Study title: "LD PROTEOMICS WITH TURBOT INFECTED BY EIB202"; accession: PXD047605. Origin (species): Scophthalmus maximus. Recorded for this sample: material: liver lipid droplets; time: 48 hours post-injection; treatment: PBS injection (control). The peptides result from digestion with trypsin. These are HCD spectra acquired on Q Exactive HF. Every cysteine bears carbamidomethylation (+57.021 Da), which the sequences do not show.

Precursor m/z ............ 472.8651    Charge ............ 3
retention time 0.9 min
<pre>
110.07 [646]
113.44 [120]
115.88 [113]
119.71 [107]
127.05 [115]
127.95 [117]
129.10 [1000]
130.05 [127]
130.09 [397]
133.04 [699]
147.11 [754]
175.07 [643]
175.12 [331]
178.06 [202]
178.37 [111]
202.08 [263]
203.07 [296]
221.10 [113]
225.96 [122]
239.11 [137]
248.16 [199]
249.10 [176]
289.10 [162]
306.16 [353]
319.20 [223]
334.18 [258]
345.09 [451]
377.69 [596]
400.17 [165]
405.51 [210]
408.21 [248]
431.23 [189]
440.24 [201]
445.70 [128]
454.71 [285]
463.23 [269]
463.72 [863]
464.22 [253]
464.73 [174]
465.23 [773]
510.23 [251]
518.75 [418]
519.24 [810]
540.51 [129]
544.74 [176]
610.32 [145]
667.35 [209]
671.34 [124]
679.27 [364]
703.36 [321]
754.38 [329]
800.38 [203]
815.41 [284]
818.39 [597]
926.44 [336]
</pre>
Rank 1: DSCQGDSGGPHATK [99%]
Modified residues: only the fixed ones
Monoisotopic mass: 1415.5736 Da
Bond coverage: 8 of 13
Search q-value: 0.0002
Protein match: Coagulation factor IX (SMAX5B_006790, A0A2U9B7K1)
Position in protein: 501-514
Organism: Scophthalmus maximus
Neutral mass: 1415.573 Da
Fragment assignments: 110.07: immonium H, 129.10: y1-18, 130.09: y1-17, 133.04: immonium C(cam), 147.11: y1, 175.07: a2, 202.08: internal-SGG, 203.07: b2, 248.16: y2, 289.10: internal-CQ, 319.20: y3, 334.18: y7^2+, 345.09: b3-18, 377.69: y8^2+, 405.51: y12^3+, 454.71: y10-18^2+, 463.72: y10^2+, 518.75: y11-18^2+, 519.24: y11-17^2+, 610.32: y6, 667.35: y7, 754.38: y8, 926.44: y10
Probably mixed in: KDQGELEK/2 at m/z 473.75, with 671.34: b6, 703.36: y6, 800.38: b7, 818.39: y7